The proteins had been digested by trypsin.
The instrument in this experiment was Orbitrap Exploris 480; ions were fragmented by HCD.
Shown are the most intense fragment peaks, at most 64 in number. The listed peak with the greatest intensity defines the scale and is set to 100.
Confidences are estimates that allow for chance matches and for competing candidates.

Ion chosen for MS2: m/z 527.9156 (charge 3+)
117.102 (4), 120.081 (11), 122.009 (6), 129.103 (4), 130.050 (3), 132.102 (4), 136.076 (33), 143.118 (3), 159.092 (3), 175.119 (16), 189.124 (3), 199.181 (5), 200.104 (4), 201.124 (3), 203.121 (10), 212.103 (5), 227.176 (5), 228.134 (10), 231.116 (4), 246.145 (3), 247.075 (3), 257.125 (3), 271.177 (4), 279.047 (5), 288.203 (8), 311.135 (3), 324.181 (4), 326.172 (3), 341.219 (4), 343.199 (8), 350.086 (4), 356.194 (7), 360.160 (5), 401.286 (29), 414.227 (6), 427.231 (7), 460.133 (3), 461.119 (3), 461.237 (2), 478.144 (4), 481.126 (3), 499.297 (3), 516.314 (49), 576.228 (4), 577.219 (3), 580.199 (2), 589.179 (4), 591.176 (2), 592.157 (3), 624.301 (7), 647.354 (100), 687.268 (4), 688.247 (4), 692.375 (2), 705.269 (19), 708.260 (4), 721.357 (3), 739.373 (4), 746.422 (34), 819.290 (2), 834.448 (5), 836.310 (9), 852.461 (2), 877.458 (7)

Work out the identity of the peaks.
647.354 = y5+ | 516.314 = y4+ | 746.422 = y6+ | 401.286 = y3+ | 705.269 = b6+ | 175.119 = y1+ | 228.134 = b2+ | 203.121 = int. MV-CO | 836.310 = b7+ | 288.203 = y2+ | 427.231 = b4+ | 356.194 = b3+ | 877.458 = y7+ | 199.181 = int. IL-CO | 279.047 = int. C(mmts)E | 227.176 = int. IL | 360.160 = int. EMV | 271.177 = y2-NH3+ | 688.247 = b6-NH3+ | 350.086 = int. AC(mmts)E | 576.228 = b5+ | 231.116 = int. MV | 200.104 = int. QA | 478.144 = int. QAC(mmts)E | 324.181 = y5++ | 481.126 = int. AC(mmts)EM | 257.125 = int. QQ | 247.075 = int. MD | 819.290 = b7-NH3+

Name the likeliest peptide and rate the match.
VQQAC(mmts)EMVMDILR - confident

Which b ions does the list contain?
b2, b3, b4, b5, b6 and b7.

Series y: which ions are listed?
y1, y2, y3, y4, y5, y6 and y7.

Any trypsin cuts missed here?
No missed cleavages.

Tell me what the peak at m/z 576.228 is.
mz=576.228; ion=b5+; description=the first 5 residues (VQQAC), charge 1+